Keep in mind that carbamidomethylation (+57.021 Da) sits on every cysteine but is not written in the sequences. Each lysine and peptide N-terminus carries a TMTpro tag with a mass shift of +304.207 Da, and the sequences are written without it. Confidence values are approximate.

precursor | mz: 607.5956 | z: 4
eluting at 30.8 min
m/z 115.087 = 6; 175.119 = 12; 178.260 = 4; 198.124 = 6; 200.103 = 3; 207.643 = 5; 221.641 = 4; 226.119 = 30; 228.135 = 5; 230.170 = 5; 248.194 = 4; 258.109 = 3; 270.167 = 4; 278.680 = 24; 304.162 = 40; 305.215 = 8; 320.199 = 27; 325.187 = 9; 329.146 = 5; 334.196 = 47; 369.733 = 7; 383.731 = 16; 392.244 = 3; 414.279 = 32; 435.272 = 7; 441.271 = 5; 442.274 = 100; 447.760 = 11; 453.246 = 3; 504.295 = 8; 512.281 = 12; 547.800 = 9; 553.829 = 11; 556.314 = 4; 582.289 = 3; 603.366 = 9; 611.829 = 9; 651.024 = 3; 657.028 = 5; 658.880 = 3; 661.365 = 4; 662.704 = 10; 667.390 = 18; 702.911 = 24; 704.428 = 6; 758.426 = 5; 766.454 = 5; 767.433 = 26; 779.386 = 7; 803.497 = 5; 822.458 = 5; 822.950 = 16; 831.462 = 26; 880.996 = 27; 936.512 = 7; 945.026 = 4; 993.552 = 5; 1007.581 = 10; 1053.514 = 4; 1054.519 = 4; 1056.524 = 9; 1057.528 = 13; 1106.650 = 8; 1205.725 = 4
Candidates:
1. HPQVQEAQVVGVKDER (prob. 99%)
Modifications: only the fixed ones | Precursor mass error: +0.2 ppm | Share of listed intensity explained: 80% | Bonds covered: 12 of 15 | Source protein: Medium-chain acyl-CoA ligase ACSF2, mitochondrial (Acsf2, Q8VCW8) | Protein positions: 532-547 | Measured neutral mass: 2426.353 Da | Stretches of unproven order: G11-D14
Labelled peaks: 442.274 = b1 | 334.196 = b3^2 | 304.162 = y2 | 414.279 = a1 | 226.119 = PQ internal | 880.996 = y13^2 | 831.462 = y12^2 | 767.433 = y11^2 | 702.911 = y10^2 | 667.390 = b3 | 383.731 = b4^2 | 822.950 = y12-17^2 | 512.281 = b6^2 | 175.119 = y1 | 447.760 = b5^2 | 553.829 = y7^2 | 662.704 = y15^3 | 1007.581 = y6 | 603.366 = y8^2 | 547.800 = b7^2 | 611.829 = b8^2 | 325.187 = b3-18^2 | 1106.650 = y7 | 305.215 = intact tag | 504.295 = y6^2 | 936.512 = y14-17^2 | 198.124 = PQ-28 internal | 704.428 = GVKD internal | 993.552 = y15^2 | 822.458 = y12-18^2 | 228.135 = QV internal | 329.146 = QEA internal | 766.454 = b4 | 758.426 = y11-18^2 | 945.026 = y14^2 | 661.365 = b9^2 | 1205.725 = y8 | 221.641 = b1^2 | 270.167 = b2^2 | 453.246 = PQVQ internal | 258.109 = QE internal | 658.880 = y9-17^2 | 582.289 = PQVQE internal | 200.103 = AQ internal

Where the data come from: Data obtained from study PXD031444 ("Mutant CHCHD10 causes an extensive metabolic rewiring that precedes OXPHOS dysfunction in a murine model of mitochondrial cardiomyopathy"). The sample derives from Mus musculus. Peptides were generated by digestion with trypsin. Acquired on Orbitrap Fusion Lumos with HCD.